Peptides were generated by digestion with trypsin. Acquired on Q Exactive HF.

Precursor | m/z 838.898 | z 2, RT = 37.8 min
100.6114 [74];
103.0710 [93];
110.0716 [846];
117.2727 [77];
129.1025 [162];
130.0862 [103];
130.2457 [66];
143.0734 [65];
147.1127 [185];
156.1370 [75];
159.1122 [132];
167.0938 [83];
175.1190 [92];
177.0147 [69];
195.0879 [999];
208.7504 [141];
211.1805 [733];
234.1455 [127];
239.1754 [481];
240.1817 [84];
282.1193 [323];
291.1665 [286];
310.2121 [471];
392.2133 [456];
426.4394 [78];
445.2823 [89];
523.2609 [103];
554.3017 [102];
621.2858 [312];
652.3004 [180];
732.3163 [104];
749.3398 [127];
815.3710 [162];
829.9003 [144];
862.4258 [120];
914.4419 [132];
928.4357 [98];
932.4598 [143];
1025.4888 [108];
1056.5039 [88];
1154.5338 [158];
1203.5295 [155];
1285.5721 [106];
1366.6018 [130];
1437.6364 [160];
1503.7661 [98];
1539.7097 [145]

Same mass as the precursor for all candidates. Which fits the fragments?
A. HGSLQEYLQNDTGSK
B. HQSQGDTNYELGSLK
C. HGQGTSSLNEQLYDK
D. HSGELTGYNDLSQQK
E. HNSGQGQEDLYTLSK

It's A: HGSLQEYLQNDTGSK. b and y ions that find a matching peak: 17 for A, 2 for B, 3 for C, 3 for D and 3 for E.

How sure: firm
Marked peaks:
imm H	110.0716
y(1)-H2O	129.1025
y(1)-NH3	130.0862
y(1)	147.1127
a(2)	167.0938
b(2)	195.0879
y(2)	234.1455
b(3)	282.1193
y(3)	291.1665
y(4)	392.2133
b(5)	523.2609
y(6)	621.2858
b(6)	652.3004
y(7)-NH3	732.3163
y(7)	749.3398
b(7)	815.3710
precursor-H2O++	829.9003
y(8)	862.4258
y(9)	1025.4888
b(9)	1056.5039
y(10)	1154.5338
b(11)	1285.5721
y(14)	1539.7097